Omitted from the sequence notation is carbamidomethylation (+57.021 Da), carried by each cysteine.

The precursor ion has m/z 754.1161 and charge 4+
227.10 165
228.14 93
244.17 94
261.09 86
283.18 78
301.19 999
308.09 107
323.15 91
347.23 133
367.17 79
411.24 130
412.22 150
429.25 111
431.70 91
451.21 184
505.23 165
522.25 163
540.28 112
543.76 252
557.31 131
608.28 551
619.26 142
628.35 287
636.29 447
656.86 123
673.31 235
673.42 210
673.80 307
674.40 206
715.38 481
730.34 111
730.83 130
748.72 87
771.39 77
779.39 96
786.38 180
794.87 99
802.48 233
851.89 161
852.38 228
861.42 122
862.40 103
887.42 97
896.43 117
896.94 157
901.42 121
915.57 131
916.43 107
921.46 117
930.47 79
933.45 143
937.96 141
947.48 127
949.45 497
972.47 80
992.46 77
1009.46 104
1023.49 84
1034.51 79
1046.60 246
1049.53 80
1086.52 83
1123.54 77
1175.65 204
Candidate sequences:
1) ANHQANPEFLNLAHYATSTW[Dioxidation]SAQQPGK - 90%
PTMs: dioxidation on W20; Precursor mass error: +7.9 ppm; Matched intensity: 48%; Order not fixed by the main ion series: A1-H3, L10-H14, Y15-A16, T17-S18, P25-K27
Labelled peaks: y3 = 301.19; y4 = 429.25; y5 = 557.31; y6 = 628.35; y7 = 715.38; y8 = 933.45; y9 = 1034.51; b3 = 323.15; b4 = 451.21; b5 = 522.25; b6 = 636.29; b7²⁺ = 367.17; b8²⁺ = 431.70; b9 = 1009.46; b9²⁺ = 505.23; b14²⁺ = 779.39; b16²⁺ = 896.43; b23³⁺ = 862.40; y3-H2O = 283.18; y4-H2O = 411.24; y4-NH3 = 412.22; y5-NH3 = 540.28; y8-NH3 = 916.43; b6-NH3 = 619.26; b16-H2O²⁺ = 887.42; b17-H2O²⁺ = 937.96; int PE = 227.10; int LN = 228.14; b16²⁺ isotope = 896.94

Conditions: The study's record names Ixodes scapularis and Oryctolagus cuniculus. Experimental condition: extract: urea protein extract, trypsin digest. The proteins underwent trypsin digestion. For these measurements the instrument was Q Exactive HF.